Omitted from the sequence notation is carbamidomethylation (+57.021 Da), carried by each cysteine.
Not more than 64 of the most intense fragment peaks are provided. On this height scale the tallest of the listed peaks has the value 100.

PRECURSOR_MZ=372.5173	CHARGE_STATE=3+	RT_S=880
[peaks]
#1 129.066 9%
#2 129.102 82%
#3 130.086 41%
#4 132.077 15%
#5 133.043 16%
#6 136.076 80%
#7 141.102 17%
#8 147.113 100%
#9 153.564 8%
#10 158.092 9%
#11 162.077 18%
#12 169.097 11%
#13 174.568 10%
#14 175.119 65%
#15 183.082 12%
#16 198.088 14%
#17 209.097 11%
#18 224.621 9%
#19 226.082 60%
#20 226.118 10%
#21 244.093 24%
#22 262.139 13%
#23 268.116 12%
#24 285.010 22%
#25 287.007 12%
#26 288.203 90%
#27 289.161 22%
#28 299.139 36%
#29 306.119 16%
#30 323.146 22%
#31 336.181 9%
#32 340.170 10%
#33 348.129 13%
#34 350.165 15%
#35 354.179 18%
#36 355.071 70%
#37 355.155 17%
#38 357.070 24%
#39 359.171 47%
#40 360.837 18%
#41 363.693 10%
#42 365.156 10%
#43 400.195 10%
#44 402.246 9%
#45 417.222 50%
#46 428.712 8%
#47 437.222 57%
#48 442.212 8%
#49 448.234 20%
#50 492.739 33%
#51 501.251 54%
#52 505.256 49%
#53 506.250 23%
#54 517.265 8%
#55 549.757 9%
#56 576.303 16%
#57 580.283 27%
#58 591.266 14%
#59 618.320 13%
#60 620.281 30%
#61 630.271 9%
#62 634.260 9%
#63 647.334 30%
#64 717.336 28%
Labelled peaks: {"immonium C(cam)": 133.043, "y1-NH3": 158.092, "y1": 175.119, "y3^2": 224.621, "b2-NH3": 226.082, "y2": 288.203, "y6-H2O^2": 350.165, "y6^2": 359.171, "y7-NH3^2": 428.712, "y7^2": 437.222, "y3": 448.234, "y8-NH3^2": 492.739, "y8^2": 501.251, "y4": 505.256, "y5": 620.281, "y6": 717.336}
Possible sequences:
1. NQRPDGCIR | high
Modified residues: only the fixed ones; Explained intensity: 36%; Backbone bonds with an ion: 8 of 8; Organism: Dicentrarchus labrax; Observed mass: 1114.530 Da; Order taken from the database: none

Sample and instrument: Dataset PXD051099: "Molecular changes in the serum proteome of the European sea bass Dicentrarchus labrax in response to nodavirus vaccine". Sample source (organism): Dicentrarchus labrax. Experimental condition: material: blood serum. The peptides result from digestion with trypsin. The peptides were measured on Orbitrap Exploris 480.